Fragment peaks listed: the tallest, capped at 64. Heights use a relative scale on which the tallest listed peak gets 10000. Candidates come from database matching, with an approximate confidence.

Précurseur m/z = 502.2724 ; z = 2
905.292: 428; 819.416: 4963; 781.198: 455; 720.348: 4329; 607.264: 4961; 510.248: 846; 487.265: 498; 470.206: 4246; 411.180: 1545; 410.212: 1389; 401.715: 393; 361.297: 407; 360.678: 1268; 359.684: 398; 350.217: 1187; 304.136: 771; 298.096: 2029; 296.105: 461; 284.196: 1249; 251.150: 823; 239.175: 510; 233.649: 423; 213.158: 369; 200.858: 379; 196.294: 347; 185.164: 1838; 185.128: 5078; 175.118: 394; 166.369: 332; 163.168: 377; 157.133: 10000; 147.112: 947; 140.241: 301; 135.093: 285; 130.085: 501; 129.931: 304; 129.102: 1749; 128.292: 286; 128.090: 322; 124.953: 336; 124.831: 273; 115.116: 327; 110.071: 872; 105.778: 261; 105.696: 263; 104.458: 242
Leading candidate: AIVLHC[Carbamidomethyl]YK, probability 0.99
Modified residues: carbamidomethylation on C6
Mass error: -1.8 ppm
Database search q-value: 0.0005
Source protein: L,D-transpeptidase catalytic domain (Fjoh_3199, A5FF01)
Location: 148-155
Residues the ladder does not order: A1-I2, C6-Y7
Interpreted peaks: imm(H) 110.071, y(1)-H2O 129.102, y(1)-NH3 130.085, y(1) 147.112, a(2) 157.133, b(2) 185.128, internal-IV-CO 185.164, internal-IV 213.158, internal-LH 251.150, b(3) 284.196, internal-HC[Carbamidomethyl] 298.096, y(4)²⁺ 304.136, internal-VLH 350.217, y(5)²⁺ 360.678, y(6)²⁺ 410.212, internal-LHC[Carbamidomethyl] 411.180, y(3) 470.206, internal-VLHC[Carbamidomethyl] 510.248, y(4) 607.264, y(5) 720.348, y(6) 819.416

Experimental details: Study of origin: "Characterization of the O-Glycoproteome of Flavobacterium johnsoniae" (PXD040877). The sample comes from Flavobacterium johnsoniae UW101. Conditions of this sample: strain: UW101; extract: SDS-PAGE gel bands, trypsin digest. enzyme=trypsin. The peptides were measured on Orbitrap Fusion Lumos.